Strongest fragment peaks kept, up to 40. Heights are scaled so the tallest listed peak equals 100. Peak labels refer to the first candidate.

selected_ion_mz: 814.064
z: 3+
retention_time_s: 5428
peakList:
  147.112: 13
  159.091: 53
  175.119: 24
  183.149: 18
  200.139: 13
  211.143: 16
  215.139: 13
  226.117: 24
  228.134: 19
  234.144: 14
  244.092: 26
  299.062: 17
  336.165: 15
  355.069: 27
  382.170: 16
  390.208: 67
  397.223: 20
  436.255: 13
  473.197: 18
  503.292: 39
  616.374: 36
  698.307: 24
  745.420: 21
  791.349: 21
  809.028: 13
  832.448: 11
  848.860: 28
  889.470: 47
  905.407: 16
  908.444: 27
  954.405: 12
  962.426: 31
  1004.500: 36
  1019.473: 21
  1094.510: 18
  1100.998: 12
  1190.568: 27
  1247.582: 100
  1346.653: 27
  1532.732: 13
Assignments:
y1 +R	175.119
y3 +SQ	390.208
y4 +I	503.292
y5 +L	616.374
y6 +E	745.420
y7 +S	832.448
y8 +G	889.470
y9 +D	1004.500
y11 +GE	1190.568
y12 +G	1247.582
y13 +V	1346.653
y14 +W	1532.732
b6	473.197
b8 +PQ	698.307
b10 +PL	908.444
b11 +W	1094.510
internal PL-CO	183.149
internal PL	211.143
internal PQ	226.117
internal GGE	244.092
internal PLW	397.223
internal PQPL	436.255
immonium W	159.091
Sequence: SAGGEAPQPLWVGGEDGSELISQR (almost certain)
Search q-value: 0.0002; Species: Rattus norvegicus

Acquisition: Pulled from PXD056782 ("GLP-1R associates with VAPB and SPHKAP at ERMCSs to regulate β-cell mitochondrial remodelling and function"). Sample: Rattus norvegicus. Conditions of this sample: material: beta cell line (insulinoma cells); extract: anti-FLAG co-immunoprecipitate, on-bead tryptic digest. Digestion of the proteins employed trypsin. These are HCD spectra acquired on Q Exactive.